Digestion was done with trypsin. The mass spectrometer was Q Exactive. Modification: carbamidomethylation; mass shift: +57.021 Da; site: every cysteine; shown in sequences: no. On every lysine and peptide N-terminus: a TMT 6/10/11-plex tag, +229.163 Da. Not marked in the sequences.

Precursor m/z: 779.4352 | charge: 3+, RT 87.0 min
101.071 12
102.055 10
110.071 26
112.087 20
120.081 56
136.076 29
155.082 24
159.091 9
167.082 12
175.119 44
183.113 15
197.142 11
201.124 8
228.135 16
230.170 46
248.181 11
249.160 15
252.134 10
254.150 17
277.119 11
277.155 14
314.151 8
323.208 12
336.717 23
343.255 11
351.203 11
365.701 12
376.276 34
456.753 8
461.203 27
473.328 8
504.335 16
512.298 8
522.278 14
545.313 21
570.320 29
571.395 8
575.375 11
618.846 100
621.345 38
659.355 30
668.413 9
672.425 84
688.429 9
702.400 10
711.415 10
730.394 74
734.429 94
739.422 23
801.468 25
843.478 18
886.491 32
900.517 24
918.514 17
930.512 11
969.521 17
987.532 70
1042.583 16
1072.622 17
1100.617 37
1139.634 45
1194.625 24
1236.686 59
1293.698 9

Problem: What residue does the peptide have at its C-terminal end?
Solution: It is arginine (R).

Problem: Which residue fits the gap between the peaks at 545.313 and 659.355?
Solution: Here the gap is 114.042, a match for asparagine (N) with its residue mass of 114.043.

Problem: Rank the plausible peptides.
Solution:
1. LSDNALSGLPPGVFGGLHSLR | 0.99

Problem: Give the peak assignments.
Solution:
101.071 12 n/a
102.055 10 n/a
110.071 26 Imm-H
112.087 20 Imm-R-NH3
120.081 56 Imm-F
136.076 29 n/a
155.082 24 internal-PG
159.091 9 n/a
167.082 12 n/a
175.119 44 y(1)
183.113 15 internal-LS-H2O
197.142 11 n/a
201.124 8 internal-LS
228.135 16 internal-GGL
230.170 46 intact tag
248.181 11 n/a
249.160 15 n/a
252.134 10 internal-PPG
254.150 17 internal-PGV
277.119 11 n/a
277.155 14 n/a
314.151 8 n/a
323.208 12 n/a
336.717 23 n/a
343.255 11 b(1)
351.203 11 internal-PPGV
365.701 12 n/a
376.276 34 n/a
456.753 8 n/a
461.203 27 n/a
473.328 8 n/a
504.335 16 n/a
512.298 8 y(4)
522.278 14 n/a
545.313 21 b(3)
570.320 29 y(11)^2+
571.395 8 n/a
575.375 11 n/a
618.846 100 y(12)^2+
621.345 38 n/a
659.355 30 b(4)
668.413 9 n/a
672.425 84 n/a
688.429 9 n/a
702.400 10 a(5)
711.415 10 n/a
730.394 74 b(5)
734.429 94 n/a
739.422 23 y(7)
801.468 25 n/a
843.478 18 b(6)
886.491 32 y(8)
900.517 24 n/a
918.514 17 n/a
930.512 11 b(7)
969.521 17 b(8)-H2O
987.532 70 b(8)
1042.583 16 y(10)
1072.622 17 a(9)
1100.617 37 b(9)
1139.634 45 y(11)
1194.625 24 n/a
1236.686 59 y(12)
1293.698 9 n/a

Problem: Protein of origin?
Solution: Carboxypeptidase N subunit 2 (CPN2, A0A8I3S7V8), residues 200 to 220; the same sequence is also encoded elsewhere (other genes: 2).